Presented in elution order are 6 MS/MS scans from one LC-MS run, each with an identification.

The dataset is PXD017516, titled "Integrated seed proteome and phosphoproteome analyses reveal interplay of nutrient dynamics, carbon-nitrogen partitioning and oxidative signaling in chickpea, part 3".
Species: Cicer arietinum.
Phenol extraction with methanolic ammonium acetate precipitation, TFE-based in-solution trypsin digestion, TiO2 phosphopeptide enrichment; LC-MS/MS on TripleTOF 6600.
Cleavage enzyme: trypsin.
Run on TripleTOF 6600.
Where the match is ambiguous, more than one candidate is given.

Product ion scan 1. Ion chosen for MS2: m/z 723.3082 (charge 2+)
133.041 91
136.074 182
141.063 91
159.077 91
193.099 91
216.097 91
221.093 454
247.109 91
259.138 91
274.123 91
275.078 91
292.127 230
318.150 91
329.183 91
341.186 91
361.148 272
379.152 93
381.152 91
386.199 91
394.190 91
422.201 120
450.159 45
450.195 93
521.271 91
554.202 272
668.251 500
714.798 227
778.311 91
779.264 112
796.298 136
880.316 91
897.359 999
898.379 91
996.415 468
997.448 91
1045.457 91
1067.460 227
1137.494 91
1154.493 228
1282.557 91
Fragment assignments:
  136.074 immonium Y
  159.077 int AS
  193.099 a2
  216.097 int GAS
  221.093 b2
  274.123 b3-H2O
  275.078 int NC(+57.02)
  292.127 b3
  329.183 int VTQ
  361.148 b4-H2O
  422.201 a5
  450.195 b5
  554.202 y4
  668.251 y5
  714.798 precursor-NH3++
  778.311 y6-H2O
  796.298 y6
  880.316 y7-NH3
  897.359 y7
  996.415 y8
  1067.460 y9
  1154.493 y10
  1282.557 y12
Peptide call: YGASAVTQNC(+57.02)SC(+57.02)K (very strong)

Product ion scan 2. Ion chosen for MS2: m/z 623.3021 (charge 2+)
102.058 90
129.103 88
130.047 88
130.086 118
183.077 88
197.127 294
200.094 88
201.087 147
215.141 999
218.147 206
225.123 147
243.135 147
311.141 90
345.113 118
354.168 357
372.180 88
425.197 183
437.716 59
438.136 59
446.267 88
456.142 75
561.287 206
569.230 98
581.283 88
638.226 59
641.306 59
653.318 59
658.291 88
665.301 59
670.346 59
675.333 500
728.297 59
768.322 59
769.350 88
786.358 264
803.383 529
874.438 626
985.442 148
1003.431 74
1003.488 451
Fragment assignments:
  129.103 y1-H2O
  130.086 y1-NH3
  183.077 int EA-H2O
  201.087 int EA
  215.141 a2
  218.147 y2
  225.123 b2-H2O
  243.135 b2
  354.168 b3-H2O
  372.180 b3
  425.197 b4-H2O
  437.716 y8++
  446.267 y4
  561.287 y5
  675.333 y6
  786.358 y7-NH3
  803.383 y7
  874.438 y8
  985.442 y9-H2O
  1003.488 y9
Peptide call: EIEAQNDDIAK (very strong)

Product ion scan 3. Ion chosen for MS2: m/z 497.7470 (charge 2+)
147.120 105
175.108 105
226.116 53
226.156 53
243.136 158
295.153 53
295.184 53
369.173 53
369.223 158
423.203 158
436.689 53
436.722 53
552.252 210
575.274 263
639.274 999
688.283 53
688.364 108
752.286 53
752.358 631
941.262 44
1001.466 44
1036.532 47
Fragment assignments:
  243.136 b2
  423.203 y3
  552.252 y4
  639.274 y5
  688.364 y6-CH4SO
  752.358 y6
Peptide call: ELISEM(+15.99)TR (very strong)

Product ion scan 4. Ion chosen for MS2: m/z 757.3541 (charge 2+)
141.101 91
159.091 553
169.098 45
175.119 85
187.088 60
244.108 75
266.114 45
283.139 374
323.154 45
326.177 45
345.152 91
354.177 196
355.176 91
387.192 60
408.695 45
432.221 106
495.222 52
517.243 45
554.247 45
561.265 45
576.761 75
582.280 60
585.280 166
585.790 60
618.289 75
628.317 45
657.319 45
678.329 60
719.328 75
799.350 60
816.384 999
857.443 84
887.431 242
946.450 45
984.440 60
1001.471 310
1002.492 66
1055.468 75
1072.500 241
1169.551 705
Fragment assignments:
  141.101 int PA-CO
  159.091 immonium W
  169.098 int PA
  175.119 y1
  244.108 int GW
  283.139 int PAN
  345.152 b3
  354.177 int PANA
  355.176 int WPA
  408.695 y7++
  432.221 y3
  561.265 y4
  576.761 y11-NH3++
  585.280 y11++
  618.289 y5
  678.329 y12++
  719.328 y6
  799.350 y7-NH3
  816.384 y7
  887.431 y8
  984.440 y9-NH3
  1001.471 y9
  1055.468 y10-NH3
  1072.500 y10
  1169.551 y11
Peptide call: TGWPANAPTGEQER (very strong)

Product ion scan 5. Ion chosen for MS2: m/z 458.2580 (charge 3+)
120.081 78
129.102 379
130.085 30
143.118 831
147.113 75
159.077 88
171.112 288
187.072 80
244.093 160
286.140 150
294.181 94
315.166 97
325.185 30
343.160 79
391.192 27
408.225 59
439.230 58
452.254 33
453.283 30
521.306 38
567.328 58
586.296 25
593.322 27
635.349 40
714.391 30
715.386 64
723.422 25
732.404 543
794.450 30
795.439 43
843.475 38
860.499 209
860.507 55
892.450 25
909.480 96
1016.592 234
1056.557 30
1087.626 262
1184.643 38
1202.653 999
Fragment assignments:
  120.081 immonium F
  129.102 y1-H2O
  130.085 y1-NH3
  143.118 a2
  147.113 y1
  159.077 int DA-CO
  171.112 b2
  187.072 int DA
  244.093 int DAG
  286.140 b3
  294.181 y2
  325.185 int PNL
  343.160 int DAGV
  408.225 y3
  439.230 int PNLN
  452.254 precursor-H2O+++
  453.283 int KPNL
  521.306 y4
  586.296 int PNLNF
  593.322 y11-NH3++
  635.349 y5
  732.404 y6
  843.475 y7-NH3
  860.499 y7
  1016.592 y9
  1087.626 y10
  1184.643 y11-H2O
  1202.653 y11
Peptide call: GIDAGVKPNLNFK (very strong)

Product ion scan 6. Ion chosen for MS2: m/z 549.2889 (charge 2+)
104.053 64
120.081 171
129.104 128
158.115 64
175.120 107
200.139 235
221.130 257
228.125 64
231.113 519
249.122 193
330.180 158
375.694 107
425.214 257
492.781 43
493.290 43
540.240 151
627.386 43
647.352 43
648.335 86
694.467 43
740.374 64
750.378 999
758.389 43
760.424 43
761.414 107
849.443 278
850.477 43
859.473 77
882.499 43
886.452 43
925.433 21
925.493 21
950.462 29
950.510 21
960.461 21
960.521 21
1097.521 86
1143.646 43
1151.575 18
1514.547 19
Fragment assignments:
  120.081 immonium F
  175.120 y1
  221.130 a2
  231.113 b2-H2O
  249.122 b2
  330.180 b3-H2O
  375.694 y6++
  425.214 y3
  540.240 y4
  750.378 y6
  849.443 y7
  950.510 y8
Peptide call: FTVPLDYSR (strong)